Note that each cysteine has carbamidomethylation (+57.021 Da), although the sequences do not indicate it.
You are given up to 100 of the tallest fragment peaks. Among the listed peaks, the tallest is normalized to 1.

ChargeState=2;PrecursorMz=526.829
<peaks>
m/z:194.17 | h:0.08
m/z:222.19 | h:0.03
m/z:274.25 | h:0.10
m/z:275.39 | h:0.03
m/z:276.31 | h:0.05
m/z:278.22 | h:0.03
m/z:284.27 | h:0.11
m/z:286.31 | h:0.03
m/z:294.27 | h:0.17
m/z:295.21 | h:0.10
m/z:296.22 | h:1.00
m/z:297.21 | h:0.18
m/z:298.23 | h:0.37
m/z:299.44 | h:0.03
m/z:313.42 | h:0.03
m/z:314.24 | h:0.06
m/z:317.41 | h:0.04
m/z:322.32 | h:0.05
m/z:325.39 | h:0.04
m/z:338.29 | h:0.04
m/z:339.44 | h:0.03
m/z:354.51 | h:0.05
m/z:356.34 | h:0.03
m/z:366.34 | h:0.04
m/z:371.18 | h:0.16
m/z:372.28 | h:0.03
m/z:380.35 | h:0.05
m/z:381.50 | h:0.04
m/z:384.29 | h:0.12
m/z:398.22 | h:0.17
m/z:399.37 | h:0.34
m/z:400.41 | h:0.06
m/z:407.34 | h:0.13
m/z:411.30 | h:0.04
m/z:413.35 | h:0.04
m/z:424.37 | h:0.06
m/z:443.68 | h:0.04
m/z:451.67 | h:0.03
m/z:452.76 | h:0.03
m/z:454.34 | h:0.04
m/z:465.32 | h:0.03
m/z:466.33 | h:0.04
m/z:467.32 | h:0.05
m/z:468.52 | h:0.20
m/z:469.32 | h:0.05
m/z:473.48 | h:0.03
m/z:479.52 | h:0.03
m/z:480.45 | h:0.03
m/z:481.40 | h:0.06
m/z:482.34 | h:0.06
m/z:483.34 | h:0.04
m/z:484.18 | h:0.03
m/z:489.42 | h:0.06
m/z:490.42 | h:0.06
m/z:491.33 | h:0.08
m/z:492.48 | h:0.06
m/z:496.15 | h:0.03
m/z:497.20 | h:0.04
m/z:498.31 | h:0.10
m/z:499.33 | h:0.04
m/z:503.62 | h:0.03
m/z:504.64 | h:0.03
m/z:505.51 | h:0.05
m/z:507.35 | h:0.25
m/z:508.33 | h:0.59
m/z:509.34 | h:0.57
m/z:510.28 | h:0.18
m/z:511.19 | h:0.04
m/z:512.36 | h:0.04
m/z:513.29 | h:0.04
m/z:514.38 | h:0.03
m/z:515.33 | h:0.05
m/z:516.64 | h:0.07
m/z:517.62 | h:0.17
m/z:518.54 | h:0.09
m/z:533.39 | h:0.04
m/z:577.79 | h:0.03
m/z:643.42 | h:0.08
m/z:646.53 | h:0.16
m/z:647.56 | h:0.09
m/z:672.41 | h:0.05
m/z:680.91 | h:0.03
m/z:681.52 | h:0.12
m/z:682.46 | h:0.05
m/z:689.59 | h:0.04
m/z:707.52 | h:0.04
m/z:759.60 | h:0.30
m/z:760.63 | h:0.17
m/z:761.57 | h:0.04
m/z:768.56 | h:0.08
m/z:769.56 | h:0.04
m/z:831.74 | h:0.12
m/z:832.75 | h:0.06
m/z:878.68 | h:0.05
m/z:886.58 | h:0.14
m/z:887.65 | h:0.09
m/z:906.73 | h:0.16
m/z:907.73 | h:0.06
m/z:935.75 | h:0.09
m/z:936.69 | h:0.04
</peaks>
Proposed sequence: KYILQLFK
Estimated confidence: 0.90
Competing matches: none close
Modified residues: none; Molecular formula: C53H85N11O11; Calculated mass: 1051.6430 Da; Intensity explained: 14%; Precursor neutral mass: 1051.643 Da; Stretches of unproven order: K1-Q5
Annotated peaks:
| m/z | ion |
|---|---|
| 274.25 | b2-H2O+ |
| 276.31 | y2-H2O+ |
| 294.27 | y2+ |
| 407.34 | y3+ |
| 646.53 | b5+ |
| 647.56 | b5+ isotope |
| 759.60 | b6+ |
| 760.63 | b6+ isotope |
| 906.73 | b7+ |

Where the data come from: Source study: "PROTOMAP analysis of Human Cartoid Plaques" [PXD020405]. In terms of species, the sample is from Homo sapiens. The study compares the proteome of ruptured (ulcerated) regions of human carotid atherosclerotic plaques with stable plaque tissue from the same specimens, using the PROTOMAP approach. Sample details: material: carotid atherosclerotic plaque tissue; clinical group: carotid atherosclerosis; method: SDS-PAGE in-gel tryptic digest, label-free LC-MS/MS; fraction: gel band 5. Proteins were cut into peptides with trypsin. The experiment used CID for fragmentation. Fragment masses are of low resolution, good to about 0.5 m/z.